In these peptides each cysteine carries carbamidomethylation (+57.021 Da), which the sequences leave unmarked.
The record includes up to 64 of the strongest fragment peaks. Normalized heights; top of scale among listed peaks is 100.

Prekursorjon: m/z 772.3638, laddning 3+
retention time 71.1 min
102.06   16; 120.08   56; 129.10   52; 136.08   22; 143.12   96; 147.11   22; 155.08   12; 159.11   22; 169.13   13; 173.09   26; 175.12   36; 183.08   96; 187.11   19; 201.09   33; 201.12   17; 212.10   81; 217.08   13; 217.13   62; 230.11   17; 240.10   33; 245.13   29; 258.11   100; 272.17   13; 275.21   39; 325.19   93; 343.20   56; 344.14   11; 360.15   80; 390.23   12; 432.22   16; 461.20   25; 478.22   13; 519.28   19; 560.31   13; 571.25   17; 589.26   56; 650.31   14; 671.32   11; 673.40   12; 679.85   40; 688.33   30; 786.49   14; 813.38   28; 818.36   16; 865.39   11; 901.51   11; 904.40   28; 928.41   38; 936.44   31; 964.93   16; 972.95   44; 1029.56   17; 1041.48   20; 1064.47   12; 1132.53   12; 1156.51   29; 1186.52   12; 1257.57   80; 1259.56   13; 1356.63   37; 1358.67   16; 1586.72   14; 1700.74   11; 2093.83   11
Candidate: EAGIPFDTQVTDIDYMEDKK [firm]
Molecular formula: C101H155N23O37S
Precursor error: +0.9 ppm
Source protein: Sucrase-isomaltase, intestinal (SI, P14410)
Taxon: Homo sapiens
Measured neutral mass: 2314.070 Da
Assigned peaks: 147.11 y1, 275.21 y2, 390.23 y3, 519.28 y4, 650.31 y5, 813.38 y6, 928.41 y7, 1041.48 y8, 1156.51 y9, 1257.57 y10, 1356.63 y11, 1700.74 y14, 972.95 y16(2+), 201.09 b2, 258.11 b3, 129.10 y1-18, 187.11 y3-17(2+), 183.08 b2-18, 240.10 b3-18, 102.06 a1, 173.09 a2, 230.11 a3, 201.12 int VT, 217.08 int DT, 217.13 int PF-28, 245.13 int PF, 344.14 int DID, 360.15 int PFD, 461.20 int PFDT, 589.26 int PFDTQ, 688.33 int PFDTQV, 120.08 F immonium, 136.08 Y immonium

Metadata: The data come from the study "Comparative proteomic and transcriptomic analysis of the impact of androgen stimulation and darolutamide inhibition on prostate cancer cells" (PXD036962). Derived from Homo sapiens. Sample conditions: strain: VCaP; material: prostate cancer cell line. Proteolysis was carried out with trypsin. Instrument and fragmentation method: Q Exactive Plus, HCD.